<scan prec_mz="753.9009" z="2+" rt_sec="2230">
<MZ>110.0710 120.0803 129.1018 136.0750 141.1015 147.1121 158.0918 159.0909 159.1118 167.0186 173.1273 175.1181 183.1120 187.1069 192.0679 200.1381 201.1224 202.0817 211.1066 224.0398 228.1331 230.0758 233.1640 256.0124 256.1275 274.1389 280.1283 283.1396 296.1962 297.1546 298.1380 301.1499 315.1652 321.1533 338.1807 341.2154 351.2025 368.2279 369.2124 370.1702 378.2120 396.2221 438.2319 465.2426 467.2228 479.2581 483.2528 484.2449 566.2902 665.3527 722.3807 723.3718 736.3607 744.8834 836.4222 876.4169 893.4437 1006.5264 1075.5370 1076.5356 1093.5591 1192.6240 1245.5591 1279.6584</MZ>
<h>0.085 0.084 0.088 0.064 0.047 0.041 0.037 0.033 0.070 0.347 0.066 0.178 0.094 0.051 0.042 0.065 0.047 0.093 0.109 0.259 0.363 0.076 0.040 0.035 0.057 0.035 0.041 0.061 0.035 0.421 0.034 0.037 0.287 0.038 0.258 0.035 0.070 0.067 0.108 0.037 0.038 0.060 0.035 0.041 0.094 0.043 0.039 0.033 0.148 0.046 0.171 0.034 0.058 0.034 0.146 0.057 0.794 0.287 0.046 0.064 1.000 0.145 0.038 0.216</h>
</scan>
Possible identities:
#1 LNSVSLGNGVVEYR	very strong
Modifications: none
Theoretical neutral mass: 1505.7838 Da
Precursor mass error: +2.3 ppm
Cleavages seen: 12 of 13
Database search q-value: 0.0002
Measured neutral mass: 1505.787 Da
Order not shown by the fragments: L1-N2
Assignments: {"Imm-Y": 136.0750, "y1-NH3": 158.0918, "int(SV-CO)": 159.1118, "int(SL-CO)": 173.1273, "y1": 175.1181, "int(SL-H2O)": 183.1120, "int(SV)": 187.1069, "a2": 200.1381, "int(SL)": 201.1224, "int(NS)": 202.0817, "b2-NH3": 211.1066, "b2": 228.1331, "int(SVS-H2O)": 256.1275, "int(SVS)": 274.1389, "int(NSV-H2O)": 283.1396, "b3-H2O": 297.1546, "b3-NH3": 298.1380, "int(NSV)": 301.1499, "b3": 315.1652, "y2-NH3": 321.1533, "y2": 338.1807, "b4-H2O": 396.2221, "y3": 467.2228, "b5-H2O": 483.2528, "y4": 566.2902, "y5": 665.3527, "y6": 722.3807, "prec-H2O^2": 744.8834, "y7": 836.4222, "y8-NH3": 876.4169, "y8": 893.4437, "y9": 1006.5264, "y10-NH3": 1076.5356, "y10": 1093.5591, "y11": 1192.6240, "y12": 1279.6584}

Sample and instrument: Peptides were generated by digestion with trypsin. Instrument for these spectra: Q Exactive HF.